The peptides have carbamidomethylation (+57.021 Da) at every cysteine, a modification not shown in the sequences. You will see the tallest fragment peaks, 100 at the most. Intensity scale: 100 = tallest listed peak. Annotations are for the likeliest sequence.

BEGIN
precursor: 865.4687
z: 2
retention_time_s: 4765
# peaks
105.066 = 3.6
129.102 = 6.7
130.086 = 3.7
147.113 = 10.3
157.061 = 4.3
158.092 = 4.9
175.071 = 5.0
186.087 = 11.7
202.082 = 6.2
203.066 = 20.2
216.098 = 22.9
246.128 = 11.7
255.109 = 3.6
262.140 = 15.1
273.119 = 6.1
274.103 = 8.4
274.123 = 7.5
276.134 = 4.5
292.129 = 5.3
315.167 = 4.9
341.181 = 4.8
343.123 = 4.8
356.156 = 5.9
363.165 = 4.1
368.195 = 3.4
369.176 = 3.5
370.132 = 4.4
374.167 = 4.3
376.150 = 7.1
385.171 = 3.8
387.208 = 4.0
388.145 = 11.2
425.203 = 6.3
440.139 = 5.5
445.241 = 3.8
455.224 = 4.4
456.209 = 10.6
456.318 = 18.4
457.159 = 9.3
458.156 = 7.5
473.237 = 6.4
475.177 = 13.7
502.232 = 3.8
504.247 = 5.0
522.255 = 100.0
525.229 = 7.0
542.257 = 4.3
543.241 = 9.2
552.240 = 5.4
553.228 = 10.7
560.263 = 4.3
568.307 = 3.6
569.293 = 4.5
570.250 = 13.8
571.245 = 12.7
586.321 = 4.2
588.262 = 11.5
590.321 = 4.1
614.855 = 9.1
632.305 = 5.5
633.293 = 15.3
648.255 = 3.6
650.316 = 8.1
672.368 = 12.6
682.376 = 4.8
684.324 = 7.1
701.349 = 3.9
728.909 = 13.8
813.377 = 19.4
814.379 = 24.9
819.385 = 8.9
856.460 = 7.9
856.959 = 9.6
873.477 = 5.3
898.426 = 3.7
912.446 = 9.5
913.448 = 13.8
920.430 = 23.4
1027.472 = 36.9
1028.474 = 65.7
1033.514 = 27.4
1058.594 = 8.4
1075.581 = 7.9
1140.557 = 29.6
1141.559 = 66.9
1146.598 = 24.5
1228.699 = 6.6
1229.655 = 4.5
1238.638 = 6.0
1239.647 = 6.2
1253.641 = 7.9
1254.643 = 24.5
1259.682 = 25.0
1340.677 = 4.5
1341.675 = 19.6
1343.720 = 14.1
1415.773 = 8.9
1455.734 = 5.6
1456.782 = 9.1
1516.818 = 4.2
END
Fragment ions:
  873.477 y8
  1058.594 y10
  1228.699 y12
  614.855 y12++
  1343.720 y13
  672.368 y13++
  728.909 y14++
  274.123 b2
  387.208 b3
  502.232 b4
  158.092 y1-NH3
  246.128 a2
  856.460 precursor-H2O++
  856.959 precursor-NH3++
Candidates, best first:
* CILN[+0.9840]GLGKDAAQIISR, 50%

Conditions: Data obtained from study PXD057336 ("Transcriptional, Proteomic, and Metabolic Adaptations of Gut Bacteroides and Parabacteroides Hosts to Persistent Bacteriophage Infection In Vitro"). Protease used: trypsin. MS/MS on Orbitrap Exploris 480, fragmentation by HCD.